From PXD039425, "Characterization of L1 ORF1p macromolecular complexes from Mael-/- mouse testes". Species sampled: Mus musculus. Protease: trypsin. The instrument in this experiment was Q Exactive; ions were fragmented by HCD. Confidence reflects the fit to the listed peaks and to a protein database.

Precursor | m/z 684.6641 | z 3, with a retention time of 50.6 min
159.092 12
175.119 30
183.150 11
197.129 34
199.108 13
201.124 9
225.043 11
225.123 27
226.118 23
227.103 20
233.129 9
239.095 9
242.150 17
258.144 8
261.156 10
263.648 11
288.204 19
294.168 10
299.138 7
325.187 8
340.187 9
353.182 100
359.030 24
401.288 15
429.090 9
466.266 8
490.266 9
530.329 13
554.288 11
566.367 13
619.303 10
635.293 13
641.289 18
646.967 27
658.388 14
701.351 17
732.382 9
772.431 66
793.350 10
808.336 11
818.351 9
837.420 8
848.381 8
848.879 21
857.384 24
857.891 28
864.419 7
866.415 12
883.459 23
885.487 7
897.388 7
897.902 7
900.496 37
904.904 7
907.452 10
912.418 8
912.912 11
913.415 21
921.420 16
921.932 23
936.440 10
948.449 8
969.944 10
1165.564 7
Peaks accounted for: 159.092 -> imm(W), 183.150 -> a2, 258.144 -> y2-17, 490.266 -> y4, 554.288 -> b5, 619.303 -> y5, 646.967 -> y16^3+, 732.382 -> y6, 848.381 -> y14-18^2+, 848.879 -> y14-17^2+, 857.384 -> y14^2+, 857.891 -> y14^2+ isotope, 912.418 -> y15-18^2+, 912.912 -> y15-17^2+, 913.415 -> y15-17^2+ isotope, 921.420 -> y15^2+, 969.944 -> y16^2+
Best hit: LPQSQTEWAQLLESQQK with a calcium ion in place of two protons (+37.947 Da); the site is not settled
Est. probability: 40%
Observed mass: 2050.970 Da